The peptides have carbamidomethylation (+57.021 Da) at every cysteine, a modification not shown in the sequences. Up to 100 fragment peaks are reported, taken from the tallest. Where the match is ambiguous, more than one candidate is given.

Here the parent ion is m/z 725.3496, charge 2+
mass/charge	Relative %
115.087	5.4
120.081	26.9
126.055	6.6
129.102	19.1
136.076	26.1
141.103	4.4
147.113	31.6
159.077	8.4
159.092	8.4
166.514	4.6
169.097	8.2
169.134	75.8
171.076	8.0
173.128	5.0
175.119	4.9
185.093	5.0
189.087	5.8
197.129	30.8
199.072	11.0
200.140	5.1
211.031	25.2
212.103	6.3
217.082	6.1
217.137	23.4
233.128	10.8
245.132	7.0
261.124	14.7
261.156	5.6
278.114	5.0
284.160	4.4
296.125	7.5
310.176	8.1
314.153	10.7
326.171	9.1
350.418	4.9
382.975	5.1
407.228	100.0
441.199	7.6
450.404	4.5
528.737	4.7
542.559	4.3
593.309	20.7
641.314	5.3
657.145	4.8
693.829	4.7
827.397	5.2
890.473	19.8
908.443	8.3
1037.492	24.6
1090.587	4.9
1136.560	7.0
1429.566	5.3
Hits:
  ESPVEDSLWPYK [0.99]
Modified residues: none
Monoisotopic mass: 1448.6824 Da
Precursor mass error: +1.6 ppm
Matched intensity: 45%
Organism: Homo sapiens
Precursor neutral mass: 1448.685 Da
Termini: one end was not made by the enzyme
Order not shown by the fragments: E1-S2, D6-L8
Peak annotations: 147.11 y1, 310.18 y2, 407.23 y3, 593.31 y4, 908.44 y7, 1037.49 y8, 1136.56 y9, 217.08 b2, 129.10 y1-18, 199.07 b2-18, 296.13 b3-18, 189.09 a2, 284.16 internal-SPV, 326.17 internal-PVE, 441.20 internal-PVED, 641.31 internal-PVEDSL, 136.08 Imm-Y, 159.09 Imm-W

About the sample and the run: The biological source of the sample is Homo sapiens. Cleaved with trypsin. Tandem mass spectra were obtained on Q Exactive HF by means of HCD fragmentation.